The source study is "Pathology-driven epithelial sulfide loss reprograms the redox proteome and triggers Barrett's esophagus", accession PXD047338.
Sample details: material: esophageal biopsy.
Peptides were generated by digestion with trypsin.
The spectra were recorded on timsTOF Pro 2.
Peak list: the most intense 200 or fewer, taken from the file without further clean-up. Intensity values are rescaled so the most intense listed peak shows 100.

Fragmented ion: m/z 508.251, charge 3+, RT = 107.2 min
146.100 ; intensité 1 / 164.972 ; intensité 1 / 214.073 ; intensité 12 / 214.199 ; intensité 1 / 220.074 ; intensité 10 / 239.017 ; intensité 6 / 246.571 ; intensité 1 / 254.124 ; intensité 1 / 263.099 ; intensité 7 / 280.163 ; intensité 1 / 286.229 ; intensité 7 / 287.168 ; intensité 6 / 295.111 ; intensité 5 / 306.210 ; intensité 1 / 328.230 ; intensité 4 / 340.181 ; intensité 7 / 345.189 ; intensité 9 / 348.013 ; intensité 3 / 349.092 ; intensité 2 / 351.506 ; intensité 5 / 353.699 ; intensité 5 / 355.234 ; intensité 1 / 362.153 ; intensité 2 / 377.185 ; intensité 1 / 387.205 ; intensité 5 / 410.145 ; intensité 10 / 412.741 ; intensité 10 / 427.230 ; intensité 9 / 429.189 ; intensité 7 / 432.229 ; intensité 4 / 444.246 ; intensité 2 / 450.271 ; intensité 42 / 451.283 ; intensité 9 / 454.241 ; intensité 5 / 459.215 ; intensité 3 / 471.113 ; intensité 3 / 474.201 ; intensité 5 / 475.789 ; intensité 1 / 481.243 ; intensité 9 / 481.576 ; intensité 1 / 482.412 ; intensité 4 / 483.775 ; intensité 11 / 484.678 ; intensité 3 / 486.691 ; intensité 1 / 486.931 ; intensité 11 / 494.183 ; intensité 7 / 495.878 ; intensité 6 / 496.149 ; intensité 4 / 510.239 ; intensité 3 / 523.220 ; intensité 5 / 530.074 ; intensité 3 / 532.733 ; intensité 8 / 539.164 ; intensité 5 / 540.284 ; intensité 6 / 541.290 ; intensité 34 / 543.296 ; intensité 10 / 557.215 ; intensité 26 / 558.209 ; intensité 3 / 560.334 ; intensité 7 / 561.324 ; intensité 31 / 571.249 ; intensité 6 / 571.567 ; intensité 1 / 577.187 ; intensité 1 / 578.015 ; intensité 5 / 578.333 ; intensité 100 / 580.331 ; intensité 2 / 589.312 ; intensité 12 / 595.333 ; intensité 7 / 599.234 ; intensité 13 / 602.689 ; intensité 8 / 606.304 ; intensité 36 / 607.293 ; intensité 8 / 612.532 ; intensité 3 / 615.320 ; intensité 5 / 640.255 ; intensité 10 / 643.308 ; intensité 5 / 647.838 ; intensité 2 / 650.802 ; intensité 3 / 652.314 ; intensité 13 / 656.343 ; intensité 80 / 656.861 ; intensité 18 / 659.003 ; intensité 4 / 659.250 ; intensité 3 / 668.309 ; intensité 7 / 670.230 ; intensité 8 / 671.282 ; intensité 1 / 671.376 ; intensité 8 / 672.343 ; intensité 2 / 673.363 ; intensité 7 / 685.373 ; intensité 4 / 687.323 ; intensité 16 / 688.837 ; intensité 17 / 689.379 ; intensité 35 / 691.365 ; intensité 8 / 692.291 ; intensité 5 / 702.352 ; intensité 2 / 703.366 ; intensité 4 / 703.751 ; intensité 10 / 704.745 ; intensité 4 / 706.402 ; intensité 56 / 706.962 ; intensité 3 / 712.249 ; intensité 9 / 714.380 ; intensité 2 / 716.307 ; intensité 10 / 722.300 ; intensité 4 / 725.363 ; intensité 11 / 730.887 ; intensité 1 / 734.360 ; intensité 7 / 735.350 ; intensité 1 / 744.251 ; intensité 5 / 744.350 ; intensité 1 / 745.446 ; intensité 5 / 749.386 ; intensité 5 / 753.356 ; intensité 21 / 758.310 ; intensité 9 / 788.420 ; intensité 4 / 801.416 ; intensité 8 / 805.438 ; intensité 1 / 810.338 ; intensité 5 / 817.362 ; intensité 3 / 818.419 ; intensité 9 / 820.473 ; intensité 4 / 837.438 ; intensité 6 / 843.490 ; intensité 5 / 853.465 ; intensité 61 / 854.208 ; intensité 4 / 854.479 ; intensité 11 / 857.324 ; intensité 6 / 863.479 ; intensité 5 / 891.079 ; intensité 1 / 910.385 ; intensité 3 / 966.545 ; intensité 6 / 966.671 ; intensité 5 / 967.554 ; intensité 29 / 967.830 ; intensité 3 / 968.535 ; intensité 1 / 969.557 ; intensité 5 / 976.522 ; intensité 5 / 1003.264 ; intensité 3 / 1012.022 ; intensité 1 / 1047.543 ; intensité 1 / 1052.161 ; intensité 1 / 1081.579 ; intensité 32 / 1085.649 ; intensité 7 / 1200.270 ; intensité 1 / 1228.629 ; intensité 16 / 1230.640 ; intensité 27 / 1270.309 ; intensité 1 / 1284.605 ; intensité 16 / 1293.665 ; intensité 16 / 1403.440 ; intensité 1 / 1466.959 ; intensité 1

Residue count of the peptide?
It contains 11 residues.

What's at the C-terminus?
Lysine, symbol K.

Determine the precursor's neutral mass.
1521.731 Da [(m/z − 1.00728) × 3].

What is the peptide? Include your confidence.
FM(+15.99)FDLFQQFRK (prob. 99%)

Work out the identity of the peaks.
578.333 → y4+
853.465 → y6+
706.402 → y5+
450.271 → y3+
606.304 → y9-NH3++
689.379 → y5-NH3+
541.290 → y8++
1081.579 → y8+
561.324 → y4-NH3+
557.215 → b4+
753.356 → b6-CH4SO+
688.837 → b10++
1228.629 → y9+
483.775 → y7++
427.230 → y6++
345.189 → y5-NH3++
966.545 → y7+
353.699 → y5++
523.220 → internal-M(+15.99)FDL
295.111 → b2+
817.362 → b6+

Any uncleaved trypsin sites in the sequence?
Count: 1. Location: after R10.

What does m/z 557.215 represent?
The peak at m/z 557.215 comes from b4+, that is, the first 4 residues (FMFD), charge 1+.

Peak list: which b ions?
b2, b4, b6 and b10.

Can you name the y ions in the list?
y3, y4, y5, y6, y7, y8 and y9.